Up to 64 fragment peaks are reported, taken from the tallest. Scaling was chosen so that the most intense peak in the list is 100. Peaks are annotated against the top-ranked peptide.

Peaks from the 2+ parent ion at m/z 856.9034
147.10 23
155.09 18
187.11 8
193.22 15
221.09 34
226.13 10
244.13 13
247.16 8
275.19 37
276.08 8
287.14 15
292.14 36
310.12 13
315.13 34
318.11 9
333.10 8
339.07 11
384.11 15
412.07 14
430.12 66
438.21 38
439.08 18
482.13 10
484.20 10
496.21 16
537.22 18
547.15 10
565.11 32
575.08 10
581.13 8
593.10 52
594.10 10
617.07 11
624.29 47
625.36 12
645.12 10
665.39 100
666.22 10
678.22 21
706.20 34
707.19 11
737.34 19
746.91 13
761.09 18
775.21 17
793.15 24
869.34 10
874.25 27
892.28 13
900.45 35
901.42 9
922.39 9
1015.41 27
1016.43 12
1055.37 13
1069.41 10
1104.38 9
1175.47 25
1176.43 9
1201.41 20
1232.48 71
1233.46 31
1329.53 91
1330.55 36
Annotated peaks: y_1 +K = 147.10; y_2 +K = 275.19; y_3 +Y = 438.21; y_4 +V = 537.22; y_5 +S = 624.29; y_6 +I = 737.34; y_7 +Y = 900.45; y_8 +D = 1015.41; y_9 +C[Carbamidomethyl] = 1175.47; y_10 +G = 1232.48; y_11 +P = 1329.53; y_11 2+ = 665.39; y_12 2+ +Y = 746.91; b_2 +YG = 221.09; b_3 +Y = 384.11; y_5 isotope = 625.36; y_7 isotope = 901.42; y_8 isotope = 1016.43; y_10 isotope = 1233.46; y_11 isotope = 1330.55
Interpretation: YGYPGC[Carbamidomethyl]DYISVYKK
Match confidence: 0.99
Calculated mass: 1711.7916 Da; Precursor error: +0.4 ppm; Order not fixed by the main ion series: Y1-G2

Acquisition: The sample comes from Plasmodium berghei anka. Sample details: strain: ANKA; extract: anti-HA co-immunoprecipitation. Fragments were measured at unit resolution, so match them within 0.5 m/z.